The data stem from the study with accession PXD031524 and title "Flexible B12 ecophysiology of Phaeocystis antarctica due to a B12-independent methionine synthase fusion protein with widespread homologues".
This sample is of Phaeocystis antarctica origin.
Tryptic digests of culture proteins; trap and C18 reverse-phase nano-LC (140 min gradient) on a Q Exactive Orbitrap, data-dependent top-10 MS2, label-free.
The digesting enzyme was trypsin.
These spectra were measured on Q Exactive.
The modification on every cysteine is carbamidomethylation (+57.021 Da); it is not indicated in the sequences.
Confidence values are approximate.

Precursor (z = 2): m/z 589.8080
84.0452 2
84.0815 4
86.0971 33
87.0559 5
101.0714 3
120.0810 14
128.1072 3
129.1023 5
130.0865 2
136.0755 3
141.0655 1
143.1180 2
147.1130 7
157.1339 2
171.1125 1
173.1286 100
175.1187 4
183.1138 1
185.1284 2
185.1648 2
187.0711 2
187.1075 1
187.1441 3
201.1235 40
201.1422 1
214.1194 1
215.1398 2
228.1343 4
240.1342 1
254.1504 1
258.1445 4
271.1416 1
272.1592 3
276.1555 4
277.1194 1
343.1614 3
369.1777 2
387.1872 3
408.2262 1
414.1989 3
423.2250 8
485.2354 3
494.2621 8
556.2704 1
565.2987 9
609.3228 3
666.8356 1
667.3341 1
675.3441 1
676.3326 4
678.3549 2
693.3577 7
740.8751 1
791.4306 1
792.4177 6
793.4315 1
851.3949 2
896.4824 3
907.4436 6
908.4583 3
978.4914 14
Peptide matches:
* SLADVQAAFEK (confidence 0.99)
Formula: C52H83N13O18
Calculated mass: 1177.5979 Da
Mass error: +3.0 ppm
Share of listed intensity explained: 81%
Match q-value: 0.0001
Protein: Proteasome activator PA28 C-terminal domain-containing protein (PANT1444_LOCUS1360, A0A7S0DXZ5)
Protein positions: 50-60
Observed mass: 1177.601 Da
Order not shown by the fragments: S1-L2
Fragment annotation: 84.05 is immonium E-H2O; 84.08 is immonium K-NH3; 86.10 is immonium L/I; 101.07 is immonium Q; 120.08 is immonium F; 129.10 is y1-H2O; 130.09 is y1-NH3; 147.11 is y1; 157.13 is int. LA-CO; 173.13 is a2; 183.11 is b2-H2O; 185.13 is int. LA; 187.07 is int. AD; 201.12 is b2; 228.13 is int. VQ; 254.15 is b3-H2O; 258.14 is y2-H2O; 271.14 is int. QAA; 272.16 is b3; 276.16 is y2; 277.12 is int. FE; 343.16 is int. DVQ; 369.18 is b4-H2O; 387.19 is b4; 414.20 is int. ADVQ; 423.23 is y3; 494.26 is y4; 565.30 is y5; 675.34 is y6-H2O; 676.33 is y6-NH3; 693.36 is y6; 978.49 is y9